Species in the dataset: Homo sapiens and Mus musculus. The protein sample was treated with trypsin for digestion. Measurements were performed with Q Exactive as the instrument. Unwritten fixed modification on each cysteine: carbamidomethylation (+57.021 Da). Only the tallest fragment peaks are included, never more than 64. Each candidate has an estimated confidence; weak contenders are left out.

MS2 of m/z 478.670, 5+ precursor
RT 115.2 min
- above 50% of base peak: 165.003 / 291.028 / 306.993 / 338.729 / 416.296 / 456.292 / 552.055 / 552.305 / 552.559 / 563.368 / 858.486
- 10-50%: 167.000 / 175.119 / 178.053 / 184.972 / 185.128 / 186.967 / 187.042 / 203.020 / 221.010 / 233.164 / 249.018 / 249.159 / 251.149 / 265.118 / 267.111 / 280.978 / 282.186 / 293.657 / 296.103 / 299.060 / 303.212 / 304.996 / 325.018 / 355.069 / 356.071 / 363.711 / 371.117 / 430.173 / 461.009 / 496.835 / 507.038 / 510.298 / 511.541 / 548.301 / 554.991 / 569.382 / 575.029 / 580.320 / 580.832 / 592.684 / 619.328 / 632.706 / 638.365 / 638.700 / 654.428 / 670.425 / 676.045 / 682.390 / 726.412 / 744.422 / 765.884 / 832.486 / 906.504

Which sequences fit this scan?
* ALYEHLTAKNTKLDDLFLKR 0.99

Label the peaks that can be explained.
416.30 y_3, 563.37 y_4, 338.73 y_5^2, 175.12 y_1, 430.17 internal YEH, 303.21 y_2, 592.68 y_15^3, 638.70 y_16^3 isotope, 185.13 b_2, 510.30 y_8^2, 282.19 y_4^2, 554.99 y_14^3, 906.50 y_7, 638.37 y_16^3

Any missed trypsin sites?
The sequence shows 3: after K9, K12 and K19.